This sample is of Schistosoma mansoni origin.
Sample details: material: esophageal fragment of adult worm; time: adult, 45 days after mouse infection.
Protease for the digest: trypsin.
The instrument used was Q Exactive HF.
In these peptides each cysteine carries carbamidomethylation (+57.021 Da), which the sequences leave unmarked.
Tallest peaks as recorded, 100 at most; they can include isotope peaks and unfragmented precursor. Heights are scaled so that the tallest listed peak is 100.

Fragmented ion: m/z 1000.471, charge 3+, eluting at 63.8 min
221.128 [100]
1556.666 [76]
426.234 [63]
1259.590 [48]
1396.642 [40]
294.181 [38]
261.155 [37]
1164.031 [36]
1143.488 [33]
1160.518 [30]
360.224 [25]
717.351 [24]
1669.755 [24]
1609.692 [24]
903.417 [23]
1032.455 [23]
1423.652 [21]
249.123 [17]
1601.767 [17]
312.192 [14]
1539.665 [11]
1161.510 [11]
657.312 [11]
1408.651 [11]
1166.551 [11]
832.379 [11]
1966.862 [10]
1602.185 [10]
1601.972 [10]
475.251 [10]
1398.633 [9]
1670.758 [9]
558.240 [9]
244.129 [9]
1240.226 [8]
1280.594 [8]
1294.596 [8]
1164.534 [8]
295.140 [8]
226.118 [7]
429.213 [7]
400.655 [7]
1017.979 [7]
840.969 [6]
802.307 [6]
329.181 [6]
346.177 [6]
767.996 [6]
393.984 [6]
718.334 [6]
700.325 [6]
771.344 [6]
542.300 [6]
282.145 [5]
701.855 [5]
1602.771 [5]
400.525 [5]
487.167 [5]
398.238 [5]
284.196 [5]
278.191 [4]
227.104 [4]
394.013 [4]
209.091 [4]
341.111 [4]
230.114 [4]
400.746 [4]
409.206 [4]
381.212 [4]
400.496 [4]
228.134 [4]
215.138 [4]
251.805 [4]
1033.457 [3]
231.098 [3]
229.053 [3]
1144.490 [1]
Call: TFPTINPTTEEVICHVQEADQNDVNK - high
Matched intensity: 67%
Bonds covered: 14 of 25
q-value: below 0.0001
From protein: Aldehyde dehydrogenase,putative (G4LWI3)
Protein's organism: Schistosoma mansoni
Observed mass: 2998.391 Da
Residues the ladder does not order: T1-F2, T4-V12, Q21-N22, N25-K26
Fragment ions: int TI (215.14) | a2 (221.13) | int IN (228.13) | int TE (231.10) | y2-NH3 (244.13) | b2 (249.12) | y2 (261.16) | int PTI-H2O (294.18) | int PTI (312.19) | int TIN (329.18) | b3 (346.18) | y3 (360.22) | int PTIN (426.23) | b4-H2O (429.21) | y4 (475.25) | b5-H2O (542.30) | int PTTEE (558.24) | int PTTEEV (657.31) | y6-NH3 (700.33) | y6 (717.35) | y7 (832.38) | y8 (903.42) | y9 (1032.46) | y9 M+1 (1033.46) | y10-NH3 (1143.49) | y10-NH3 M+1 (1144.49) | y10 (1160.52) | y11 (1259.59) | y12 (1396.64) | y13 (1556.67) | y14 (1669.76) | y14 M+1 (1670.76)